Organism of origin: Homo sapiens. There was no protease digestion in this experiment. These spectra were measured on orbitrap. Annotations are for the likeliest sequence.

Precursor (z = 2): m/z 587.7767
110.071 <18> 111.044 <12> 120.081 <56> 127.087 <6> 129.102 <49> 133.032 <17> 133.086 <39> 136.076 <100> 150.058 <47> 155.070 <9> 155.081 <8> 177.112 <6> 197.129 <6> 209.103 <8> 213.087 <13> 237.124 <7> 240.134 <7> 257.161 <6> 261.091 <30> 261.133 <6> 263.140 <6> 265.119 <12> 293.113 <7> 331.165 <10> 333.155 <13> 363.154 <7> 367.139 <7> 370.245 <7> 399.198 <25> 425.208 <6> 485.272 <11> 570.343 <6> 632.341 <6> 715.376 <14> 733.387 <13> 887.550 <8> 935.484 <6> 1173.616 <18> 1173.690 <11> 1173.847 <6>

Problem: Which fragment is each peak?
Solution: 150.058 (y1 +M), 257.161 (b2 +KQ), 370.245 (b3 +L), 485.272 (b4 +D), 632.341 (b5 +F), 733.387 (b6 +T), 261.091 (y2-H2O), 240.134 (b2-NH3), 715.376 (b6-H2O), 237.124 (int TY-CO), 265.119 (int TY), 293.113 (int YE), 120.081 (F immonium), 136.076 (Y immonium)

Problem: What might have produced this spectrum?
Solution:
1) KQLDFTYEM (99%)